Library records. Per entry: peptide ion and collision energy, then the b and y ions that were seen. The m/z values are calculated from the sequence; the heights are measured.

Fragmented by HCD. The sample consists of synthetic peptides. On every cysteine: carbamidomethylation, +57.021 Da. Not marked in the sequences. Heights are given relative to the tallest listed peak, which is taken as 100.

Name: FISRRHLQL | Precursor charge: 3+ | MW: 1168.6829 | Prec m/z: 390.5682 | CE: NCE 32
mass/charge|Height|Annotation
132.102|25|y1
260.160|3|y2
261.160|4|b2
330.701|12|b5(2+)
399.230|62|b6(2+)
455.272|100|y7(2+)
455.772|78|b7(2+)
504.293|9|b4
510.303|4|y4
511.815|67|y8(2+)
519.801|31|b8(2+)
660.394|20|b5
$$$$

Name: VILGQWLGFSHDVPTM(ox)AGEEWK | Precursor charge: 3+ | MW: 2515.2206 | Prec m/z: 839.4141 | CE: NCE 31
mass/charge|Height|Annotation
147.113|13|y1
213.160|100|b2
326.244|4|b3
333.192|29|y2
383.265|3|b4
462.235|5|y3
532.740|11|y9(2+)
648.299|13|y5
697.403|3|b6
708.317|5|y12(2+)
719.336|12|y6
751.833|4|y13(2+)
853.878|37|y15(2+)
866.371|3|y7
910.420|25|y16(2+)
1003.459|23|y17(2+)
1064.472|74|y9
1095.999|38|y19(2+)
1152.541|46|y20(2+)
1163.540|11|y10
1278.567|11|y11
1353.695|4|b12
1415.626|5|y12
1502.658|9|y13
1706.748|4|y15
$$$$

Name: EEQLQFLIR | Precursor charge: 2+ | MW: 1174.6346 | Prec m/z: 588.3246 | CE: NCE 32
mass/charge|Height|Annotation
175.119|35|y1
259.092|10|b2
288.203|30|y2
387.151|16|b3
401.287|35|y3
500.235|5|b4
548.355|84|y4
628.294|1|b5
676.414|100|y5
789.498|63|y6
917.557|36|y7
1046.599|1|y8
$$$$

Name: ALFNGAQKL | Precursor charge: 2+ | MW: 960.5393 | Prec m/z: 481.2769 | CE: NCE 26
mass/charge|Height|Annotation
132.102|14|y1
185.128|36|b2
260.197|12|y2
332.197|6|b3
388.255|4|y3
389.216|20|y7(2+)
415.730|2|b8(2+)
445.758|7|y8(2+)
459.293|3|y4
516.314|20|y5
574.298|2|b6
630.357|45|y6
702.357|4|b7
777.425|100|y7
830.452|7|b8
890.509|3|y8
$$$$

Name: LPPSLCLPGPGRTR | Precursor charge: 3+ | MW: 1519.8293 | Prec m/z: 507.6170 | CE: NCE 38
mass/charge|Height|Annotation
175.119|19|y1
211.144|7|b2
293.675|1|y5(2+)
370.712|12|y7(2+)
395.229|1|b4
427.254|4|y8(2+)
507.269|11|y9(2+)
563.811|12|y10(2+)
586.342|2|y5
607.327|29|y11(2+)
643.363|4|y6
655.854|100|y12(2+)
668.344|2|b6
704.380|15|y13(2+)
740.416|20|y7
853.500|2|y8
1013.531|2|y9
$$$$

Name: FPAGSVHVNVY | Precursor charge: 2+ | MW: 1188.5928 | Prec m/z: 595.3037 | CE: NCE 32
mass/charge|Height|Annotation
182.081|30|y1
245.128|44|b2
281.150|18|y2
316.166|10|b3
348.677|24|b7(2+)
373.187|4|b4
395.193|3|y3
398.211|17|b8(2+)
455.233|100|b9(2+)
494.261|3|y4
504.767|13|b10(2+)
521.769|46|y10(2+)
559.287|7|b6
631.320|16|y5
696.346|29|b7
730.388|2|y6
795.415|13|b8
817.420|3|y7
874.442|23|y8
909.458|14|b9
945.479|46|y9
1008.526|4|b10
1042.532|14|y10
$$$$

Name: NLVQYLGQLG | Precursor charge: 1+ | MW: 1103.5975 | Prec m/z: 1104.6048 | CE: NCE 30
mass/charge|Height|Annotation
228.134|100|b2
317.182|7|y3
327.203|81|b3
455.261|46|b4
487.287|9|y5
618.325|64|b5
731.409|22|b6
788.430|13|b7
916.489|13|b8
1029.573|6|b9
$$$$

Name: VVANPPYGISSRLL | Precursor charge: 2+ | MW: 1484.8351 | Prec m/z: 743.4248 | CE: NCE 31
mass/charge|Height|Annotation
199.144|16|b2
270.181|7|b3
384.224|5|b4
481.277|1|b5
488.319|1|y4
503.290|8|y9(2+)
551.816|100|y10(2+)
575.351|4|y5
608.838|2|y11(2+)
688.435|2|y6
745.457|7|y7
908.520|4|y8
1005.573|20|y9
1102.625|39|y10
1216.668|4|y11
1287.706|6|y12
$$$$

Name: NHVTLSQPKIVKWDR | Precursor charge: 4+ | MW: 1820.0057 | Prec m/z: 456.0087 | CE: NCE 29
mass/charge|Height|Annotation
175.119|36|y1
238.616|4|y3(2+)
252.109|40|b2
290.146|15|y2
302.664|4|y4(2+)
326.674|4|b6(2+)
347.878|20|y8(3+)
351.178|24|b3
408.740|4|y6(2+)
419.575|5|y10(3+)
452.225|25|b4
457.270|4|y11(3+)
472.787|11|y7(2+)
476.225|55|y3
490.952|9|y12(3+)
521.314|100|y8(2+)
523.975|7|y13(3+)
559.819|9|b10(2+)
565.309|11|b5
569.662|4|y14(3+)
585.343|4|y9(2+)
604.320|20|y4
609.354|4|b11(2+)
628.859|35|y10(2+)
652.341|7|b6
685.401|15|y11(2+)
703.389|13|y5
735.925|13|y12(2+)
780.400|4|b7
816.473|15|y6
944.568|2|y7
1041.620|5|y8
$$$$